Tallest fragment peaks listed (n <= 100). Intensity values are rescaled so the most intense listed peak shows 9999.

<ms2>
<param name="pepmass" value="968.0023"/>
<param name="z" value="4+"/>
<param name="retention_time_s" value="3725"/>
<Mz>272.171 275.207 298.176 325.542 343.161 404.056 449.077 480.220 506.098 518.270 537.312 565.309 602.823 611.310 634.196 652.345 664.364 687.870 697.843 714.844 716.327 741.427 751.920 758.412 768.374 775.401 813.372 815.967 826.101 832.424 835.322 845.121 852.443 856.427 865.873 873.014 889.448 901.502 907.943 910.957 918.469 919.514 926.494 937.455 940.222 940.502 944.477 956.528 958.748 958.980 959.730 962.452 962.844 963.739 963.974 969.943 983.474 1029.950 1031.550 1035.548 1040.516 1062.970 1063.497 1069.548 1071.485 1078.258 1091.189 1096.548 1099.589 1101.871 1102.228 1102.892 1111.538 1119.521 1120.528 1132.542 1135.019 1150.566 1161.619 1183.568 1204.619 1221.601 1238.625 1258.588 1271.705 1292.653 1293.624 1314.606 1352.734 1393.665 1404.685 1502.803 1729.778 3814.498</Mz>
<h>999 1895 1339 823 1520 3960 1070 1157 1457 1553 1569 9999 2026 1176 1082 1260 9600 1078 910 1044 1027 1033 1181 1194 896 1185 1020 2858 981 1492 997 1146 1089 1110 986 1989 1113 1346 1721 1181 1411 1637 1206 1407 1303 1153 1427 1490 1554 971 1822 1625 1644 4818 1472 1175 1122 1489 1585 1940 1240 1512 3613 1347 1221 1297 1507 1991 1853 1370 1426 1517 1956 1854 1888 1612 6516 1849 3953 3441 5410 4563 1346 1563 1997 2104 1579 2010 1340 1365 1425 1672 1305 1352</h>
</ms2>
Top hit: IKGEHPGLSIGDVAKKLGEMWNNTAADDKQPYEKK isolated at M+1, 0.90
Monoisotopic mass: 3866.9625 Da | From protein: High mobility group protein B1 (HMGB1, P09429) | Species: Homo sapiens | Residues the ladder does not order: I1-H5, G7-S9, I10-D12, G18-E19, M20-T24, K29-Q30, P31-E33
Explained peaks:
* 565.309 = b5
* 664.364 = y5
* 1204.619 = b12
* 1221.601 = y10
* 1183.568 = y20++
* 815.967 = b16++
* 1292.653 = y11
* 602.823 = b12++
* 1035.548 = y8
* 275.207 = y2
* 1119.521 = y19++
* 1150.566 = y9
* 1502.803 = b15
* 919.514 = b9
* 1132.542 = y9-H2O
* 537.312 = a5
* 518.270 = y8++
* 343.161 = int GDVA
* 1062.970 = y18++
* 956.528 = b19-H2O++
* 1069.548 = y29+++
* 901.502 = b9-H2O
* 1238.625 = y21-H2O++
* 652.345 = b13++
* 775.401 = y6-NH3
* 751.920 = b15++
* 611.310 = y10++
* 969.943 = y16++
* 983.474 = b28+++
* 687.870 = b14++

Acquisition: Sample organism: Homo sapiens. Recorded for this sample: clinical group: rheumatoid arthritis; material: CD14+ monocytes; method: LC-MS/MS Q Exactive. The protein sample was treated with trypsin for digestion. Fragmented using HCD.